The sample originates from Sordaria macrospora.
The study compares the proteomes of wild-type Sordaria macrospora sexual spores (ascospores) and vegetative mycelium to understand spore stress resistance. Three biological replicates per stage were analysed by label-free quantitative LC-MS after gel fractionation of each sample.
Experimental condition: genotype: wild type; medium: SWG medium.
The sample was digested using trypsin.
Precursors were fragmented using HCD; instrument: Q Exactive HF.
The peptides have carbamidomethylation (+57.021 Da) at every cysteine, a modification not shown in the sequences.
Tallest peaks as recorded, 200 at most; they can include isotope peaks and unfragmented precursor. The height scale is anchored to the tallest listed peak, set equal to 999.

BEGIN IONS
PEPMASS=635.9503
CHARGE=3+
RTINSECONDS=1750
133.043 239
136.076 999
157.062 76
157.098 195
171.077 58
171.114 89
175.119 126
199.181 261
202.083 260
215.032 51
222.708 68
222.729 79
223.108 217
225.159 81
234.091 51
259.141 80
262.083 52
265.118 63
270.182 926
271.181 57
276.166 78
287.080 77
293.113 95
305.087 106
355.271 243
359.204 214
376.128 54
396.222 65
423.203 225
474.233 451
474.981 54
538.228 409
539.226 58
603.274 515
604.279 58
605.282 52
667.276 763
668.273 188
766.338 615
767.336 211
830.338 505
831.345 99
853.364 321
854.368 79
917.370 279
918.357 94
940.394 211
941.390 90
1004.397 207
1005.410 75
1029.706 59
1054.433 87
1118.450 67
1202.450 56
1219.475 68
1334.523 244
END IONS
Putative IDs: {"VGLIGSCTNSSYEDM[Oxidation]TR": "very high, 99%"}
Calculated monoisotopic mass: 1904.8244 Da
Error: +2.4 ppm
Explained intensity: 78%
Bond coverage: 12 of 16
Protein: Aconitate hydratase, mitochondrial (SMACR_03518, A0A8S9A201)
Position in protein: 383-399
Neutral mass: 1904.829 Da
Interpreted peaks: [(175.119, "y1"), (276.166, "y2"), (423.203, "y3"), (538.228, "y4"), (667.276, "y5"), (830.338, "y6"), (917.370, "y7"), (1004.397, "y8"), (1118.450, "y9"), (1219.475, "y10"), (157.098, "b2"), (270.182, "b3"), (259.141, "y2-NH3"), (359.204, "y3-CH4SO"), (474.233, "y4-CH4SO"), (603.274, "y5-CH4SO"), (766.338, "y6-CH4SO"), (853.364, "y7-CH4SO"), (1202.450, "y10-NH3"), (171.114, "int. GL"), (202.083, "int. NS"), (265.118, "int. YE-CO"), (293.113, "int. YE"), (376.128, "int. CTN"), (133.043, "imm(C(cam))"), (136.076, "imm(Y)"), (539.226, "y4 iso1"), (604.279, "y5-CH4SO iso1"), (668.273, "y5 iso1"), (767.336, "y6-CH4SO iso1"), (831.345, "y6 iso1"), (854.368, "y7-CH4SO iso1"), (1005.410, "y8 iso1")]